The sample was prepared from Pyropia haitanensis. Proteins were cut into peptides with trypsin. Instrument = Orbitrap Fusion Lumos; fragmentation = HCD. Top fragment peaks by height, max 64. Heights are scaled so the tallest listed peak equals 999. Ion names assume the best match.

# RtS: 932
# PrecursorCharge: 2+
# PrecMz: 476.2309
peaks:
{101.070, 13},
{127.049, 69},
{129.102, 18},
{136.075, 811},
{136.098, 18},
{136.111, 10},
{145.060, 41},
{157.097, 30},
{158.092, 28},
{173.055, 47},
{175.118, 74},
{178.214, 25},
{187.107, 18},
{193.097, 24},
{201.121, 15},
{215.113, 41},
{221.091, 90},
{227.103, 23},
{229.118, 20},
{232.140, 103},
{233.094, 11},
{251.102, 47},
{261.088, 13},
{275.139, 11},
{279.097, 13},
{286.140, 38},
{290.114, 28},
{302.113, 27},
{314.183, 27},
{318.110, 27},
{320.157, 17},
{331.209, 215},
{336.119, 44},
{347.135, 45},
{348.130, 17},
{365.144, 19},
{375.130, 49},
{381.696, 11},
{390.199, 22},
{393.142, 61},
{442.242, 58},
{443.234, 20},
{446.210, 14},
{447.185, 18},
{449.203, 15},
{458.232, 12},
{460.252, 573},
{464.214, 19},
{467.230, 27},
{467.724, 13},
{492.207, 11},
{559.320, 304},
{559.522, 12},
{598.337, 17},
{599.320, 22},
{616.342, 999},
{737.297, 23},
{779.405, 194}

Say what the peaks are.
ion	m/z
y1	175.12
y2	232.14
y3	331.21
y4	460.25
y5	559.32
y6	616.34
y7	779.41
b2	173.06
b3	336.12
b4	393.14
b5	492.21
y1-NH3	158.09
y2-NH3	215.11
y3-NH3	314.18
y4-H2O	442.24
y6-H2O	598.34
y6-NH3	599.32
y7-NH3 2+	381.70
b3-H2O	318.11
b4-H2O	375.13
a2	145.06
a4	365.14
a5	464.21
p-H2O 2+	467.23
p-NH3 2+	467.72
internal-GV-CO	129.10
internal-GV	157.10
internal-YG-CO	193.10
internal-VE-CO	201.12
internal-YG	221.09
internal-VE	229.12
internal-DY-CO	251.10
internal-DY	279.10
internal-GVE	286.14
internal-YGVE	449.20
immonium Y	136.08

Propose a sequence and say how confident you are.
GDYGVEVGR (prob. 0.99)

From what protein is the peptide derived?
Uncharacterized protein (I4F81_001487, A0ACC3BLV0, Pyropia yezoensis), residues 145 to 153.

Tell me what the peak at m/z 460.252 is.
The signal at m/z 460.252 corresponds to y4, namely the last 4 residues (EVGR), charge 1+.

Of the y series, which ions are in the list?
y1, y2, y3, y4, y5, y6 and y7.